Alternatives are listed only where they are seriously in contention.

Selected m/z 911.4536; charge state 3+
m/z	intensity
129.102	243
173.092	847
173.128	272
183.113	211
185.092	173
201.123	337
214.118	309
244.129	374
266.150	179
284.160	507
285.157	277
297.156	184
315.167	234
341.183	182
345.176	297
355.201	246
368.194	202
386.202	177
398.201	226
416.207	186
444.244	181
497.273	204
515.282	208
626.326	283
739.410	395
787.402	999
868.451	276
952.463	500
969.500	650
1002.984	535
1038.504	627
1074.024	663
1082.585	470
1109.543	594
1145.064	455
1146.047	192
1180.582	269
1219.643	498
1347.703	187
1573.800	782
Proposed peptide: VTTAAAAAATSQDPEQHLTELREPAPG
ID confidence: secure
Formula: C115H186N34O43; Monoisotopic mass: 2731.3413 Da; Error: -0.9 ppm; Explained intensity: 89%; Cleavages seen: 19 of 26; Order not shown by the fragments: V1-T2, T3-A4, S11-D13, P14-E15, R22-E23, P26-G27
Fragment matches:
* 173.092 = y2
* 173.128 = a2
* 183.113 = b2-H2O
* 201.123 = b2
* 214.118 = internal AAA
* 244.129 = y3
* 266.150 = internal PAP
* 284.160 = b3-H2O
* 285.157 = internal AAAA
* 315.167 = internal TAAA
* 341.183 = y4
* 345.176 = internal TTAA
* 355.201 = b4-H2O
* 444.244 = b5
* 497.273 = b6-H2O
* 515.282 = b6
* 626.326 = y6
* 739.410 = y7
* 787.402 = y14²⁺
* 868.451 = y8
* 952.463 = y17²⁺
* 969.500 = y9
* 1002.984 = y18²⁺
* 1038.504 = y19²⁺
* 1074.024 = y20²⁺
* 1082.585 = y10
* 1109.543 = y21²⁺
* 1145.064 = y22²⁺
* 1180.582 = y23²⁺
* 1219.643 = y11
* 1347.703 = y12
* 1573.800 = y14

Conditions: Species of origin: Homo sapiens. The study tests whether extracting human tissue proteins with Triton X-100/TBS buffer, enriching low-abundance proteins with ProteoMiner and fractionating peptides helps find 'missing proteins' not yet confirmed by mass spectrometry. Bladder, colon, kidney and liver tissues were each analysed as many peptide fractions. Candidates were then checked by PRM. Experimental condition: material: liver tissue; method: LC-MS/MS, Q Exactive HF. Frag. method: HCD.